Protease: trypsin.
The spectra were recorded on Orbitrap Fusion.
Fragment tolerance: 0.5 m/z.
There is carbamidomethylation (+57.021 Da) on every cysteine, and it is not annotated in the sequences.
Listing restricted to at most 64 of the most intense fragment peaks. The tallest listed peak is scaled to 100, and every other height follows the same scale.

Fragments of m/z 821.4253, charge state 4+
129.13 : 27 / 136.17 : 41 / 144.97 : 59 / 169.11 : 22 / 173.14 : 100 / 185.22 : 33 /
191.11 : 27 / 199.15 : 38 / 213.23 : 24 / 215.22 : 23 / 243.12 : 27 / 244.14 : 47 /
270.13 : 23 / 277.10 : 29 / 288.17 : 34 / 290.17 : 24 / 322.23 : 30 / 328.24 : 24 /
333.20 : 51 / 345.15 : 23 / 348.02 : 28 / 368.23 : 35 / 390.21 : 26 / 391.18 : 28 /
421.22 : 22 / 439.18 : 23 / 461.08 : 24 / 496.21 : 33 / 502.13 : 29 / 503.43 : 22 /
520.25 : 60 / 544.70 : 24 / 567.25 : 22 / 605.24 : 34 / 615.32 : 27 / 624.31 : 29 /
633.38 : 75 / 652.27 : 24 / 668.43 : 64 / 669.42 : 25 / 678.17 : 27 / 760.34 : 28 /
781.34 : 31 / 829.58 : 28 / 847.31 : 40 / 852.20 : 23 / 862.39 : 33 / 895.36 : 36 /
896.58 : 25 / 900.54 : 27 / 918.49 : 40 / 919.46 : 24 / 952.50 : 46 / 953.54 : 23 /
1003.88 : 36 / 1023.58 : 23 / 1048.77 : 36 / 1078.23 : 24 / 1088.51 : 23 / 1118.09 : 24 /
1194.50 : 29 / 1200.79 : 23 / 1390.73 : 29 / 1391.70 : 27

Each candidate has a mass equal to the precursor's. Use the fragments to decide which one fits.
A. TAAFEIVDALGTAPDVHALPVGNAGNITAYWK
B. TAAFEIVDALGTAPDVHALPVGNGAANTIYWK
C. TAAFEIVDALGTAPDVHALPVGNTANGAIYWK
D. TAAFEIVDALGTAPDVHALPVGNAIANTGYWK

A, that is, TAAFEIVDALGTAPDVHALPVGNAGNITAYWK. For the b and y ions, the match counts are 18 for A, 14 for B, 13 for C and 15 for D.

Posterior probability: 99%
Peaks accounted for: y1-H2O+ at 129.13, immonium Y at 136.17, a2+ at 144.97, b2+ at 173.14, b3+ at 244.14, y2+ at 333.20, b4+ at 391.18, y3+ at 496.21, b5+ at 520.25, y4+ at 567.25, b6-H2O+ at 615.32, b6+ at 633.38, y5+ at 668.43, y5+ 13C at 669.42, y6+ at 781.34, b8+ at 847.31, y7+ at 895.36, b9-H2O+ at 900.54, b9+ at 918.49, b9+ 13C at 919.46, y8+ at 952.50, y8+ 13C at 953.54, y9+ at 1023.58, b11+ at 1088.51, y11+ or b25++ at 1194.50, y13+ at 1390.73, y13+ 13C at 1391.70